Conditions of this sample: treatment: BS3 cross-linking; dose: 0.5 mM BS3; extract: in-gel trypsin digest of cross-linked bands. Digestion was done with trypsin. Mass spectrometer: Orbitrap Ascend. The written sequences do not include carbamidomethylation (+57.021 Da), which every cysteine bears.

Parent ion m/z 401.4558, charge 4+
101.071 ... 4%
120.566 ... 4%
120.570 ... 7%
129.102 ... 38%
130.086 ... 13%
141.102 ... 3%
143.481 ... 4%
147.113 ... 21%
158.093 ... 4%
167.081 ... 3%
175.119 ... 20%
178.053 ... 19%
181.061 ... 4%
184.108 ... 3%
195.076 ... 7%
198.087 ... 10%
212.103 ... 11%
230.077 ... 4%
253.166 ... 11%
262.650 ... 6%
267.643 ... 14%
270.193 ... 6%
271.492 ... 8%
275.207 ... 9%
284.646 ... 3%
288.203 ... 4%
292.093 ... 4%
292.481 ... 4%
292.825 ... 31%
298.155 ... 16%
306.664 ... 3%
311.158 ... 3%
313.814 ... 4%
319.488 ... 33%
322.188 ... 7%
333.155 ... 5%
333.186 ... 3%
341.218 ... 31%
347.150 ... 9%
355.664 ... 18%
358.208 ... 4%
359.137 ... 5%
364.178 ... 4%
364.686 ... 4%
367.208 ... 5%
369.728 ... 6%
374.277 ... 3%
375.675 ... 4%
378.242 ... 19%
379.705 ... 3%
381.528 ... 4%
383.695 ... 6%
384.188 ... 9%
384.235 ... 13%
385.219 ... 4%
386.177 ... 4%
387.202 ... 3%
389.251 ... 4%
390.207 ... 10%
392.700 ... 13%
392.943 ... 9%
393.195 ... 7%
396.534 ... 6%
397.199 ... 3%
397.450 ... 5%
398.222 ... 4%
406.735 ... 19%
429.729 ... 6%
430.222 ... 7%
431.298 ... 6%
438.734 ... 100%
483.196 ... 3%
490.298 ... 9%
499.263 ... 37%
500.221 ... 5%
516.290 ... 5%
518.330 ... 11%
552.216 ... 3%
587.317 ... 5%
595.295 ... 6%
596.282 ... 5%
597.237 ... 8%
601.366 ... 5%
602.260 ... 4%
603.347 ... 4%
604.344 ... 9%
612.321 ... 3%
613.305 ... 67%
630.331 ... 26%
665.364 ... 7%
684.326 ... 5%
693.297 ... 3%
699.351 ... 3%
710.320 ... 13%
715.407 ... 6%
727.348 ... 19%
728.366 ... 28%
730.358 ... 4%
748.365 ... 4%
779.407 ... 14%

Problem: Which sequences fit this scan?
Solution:
1. IRNDNNPNM[+15.9949]SGVKK [99%]

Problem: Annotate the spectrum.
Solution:
129.102 y1-H2O
130.086 y1-NH3
147.113 y1
184.108 b3-NH3^2
212.103 int. NP
230.077 int. ND
253.166 b2-NH3
270.193 b2
275.207 y2
292.825 y8^3
333.186 y6^2
355.664 b6-NH3^2
358.208 y7-CH4SO^2
359.137 int. PNM[+15.9949]
364.178 b6^2
367.208 b3-NH3
374.277 y3
384.235 b3
386.177 int. RND
390.207 y7^2
397.199 prec-NH3^4
397.450 prec-NH3^4 M+1
406.735 y8-CH4SO^2
429.729 y8-H2O^2
430.222 y8-NH3^2
431.298 y4
438.734 y8^2
499.263 b4
500.221 int. RNDN
518.330 y5
595.295 b5-H2O
596.282 b5-NH3
601.366 y6-CH4SO
602.260 int. PNM[+15.9949]SGV
613.305 b5
665.364 y6
699.351 a6
710.320 b6-NH3
715.407 y7-CH4SO
727.348 b6
779.407 y7

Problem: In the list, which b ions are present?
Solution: b2, b3, b4, b5 and b6.

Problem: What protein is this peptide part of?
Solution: Chromosome condensation protein dpy-27 (dpy-27, P48996), residues 771 to 784.

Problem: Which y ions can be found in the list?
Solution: y1, y2, y3, y4, y5, y6, y7 and y8.

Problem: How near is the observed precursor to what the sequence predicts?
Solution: By calculation the m/z is 401.4559, which means an error of -0.2 ppm.